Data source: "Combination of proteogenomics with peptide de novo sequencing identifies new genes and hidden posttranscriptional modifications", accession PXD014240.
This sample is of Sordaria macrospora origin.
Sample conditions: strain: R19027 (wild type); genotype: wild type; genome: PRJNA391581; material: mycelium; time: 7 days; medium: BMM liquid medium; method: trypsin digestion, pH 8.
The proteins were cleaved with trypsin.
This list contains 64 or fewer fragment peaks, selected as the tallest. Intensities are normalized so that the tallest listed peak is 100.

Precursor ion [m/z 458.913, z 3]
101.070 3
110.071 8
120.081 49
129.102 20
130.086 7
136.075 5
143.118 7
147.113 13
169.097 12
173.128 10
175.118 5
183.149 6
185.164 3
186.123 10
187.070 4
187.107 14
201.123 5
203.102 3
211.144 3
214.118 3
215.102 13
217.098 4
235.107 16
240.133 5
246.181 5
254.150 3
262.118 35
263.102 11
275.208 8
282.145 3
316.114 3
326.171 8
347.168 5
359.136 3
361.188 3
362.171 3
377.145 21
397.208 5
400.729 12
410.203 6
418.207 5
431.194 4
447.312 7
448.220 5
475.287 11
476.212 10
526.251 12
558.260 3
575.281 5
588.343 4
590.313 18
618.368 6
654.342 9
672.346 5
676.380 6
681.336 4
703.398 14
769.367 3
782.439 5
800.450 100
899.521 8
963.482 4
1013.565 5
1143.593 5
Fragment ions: 147.113 is y1 +K | 275.208 is y2 +K | 475.287 is y4 +AE | 590.313 is y5 +D | 703.398 is y6 +L | 800.450 is y7 +P | 400.729 is y7(2+) | 899.521 is y8 +V | 1013.565 is y9 +N | 215.102 is b2 +VD | 362.171 is b3 +F | 476.212 is b4 +N | 575.281 is b5 +V | 129.102 is y1-H2O | 130.086 is y1-NH3 | 782.439 is y7-H2O | 1143.593 is y10-NH3 | 558.260 is b5-NH3 | 187.107 is a2 | 448.220 is a4 | 183.149 is int(PL-CO) | 186.123 is int(NV-CO) | 187.070 is int(DA) | 211.144 is int(PL) | 214.118 is int(NV) | 235.107 is int(DF-CO) | 262.118 is int(FN) | 263.102 is int(DF) | 316.114 is int(DAE) | 326.171 is int(PLD) | 361.188 is int(FNV) | 377.145 is int(DFN) | 397.208 is int(PLDA) | 526.251 is int(PLDAE) | 654.342 is int(PLDAEK) | 120.081 is F immonium
Plausible peptides:
* VDFNVPLDAEKK (99%)
Molecular formula: C62H99N15O20
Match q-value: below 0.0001
Species: Sordaria macrospora
Precursor neutral mass: 1373.717 Da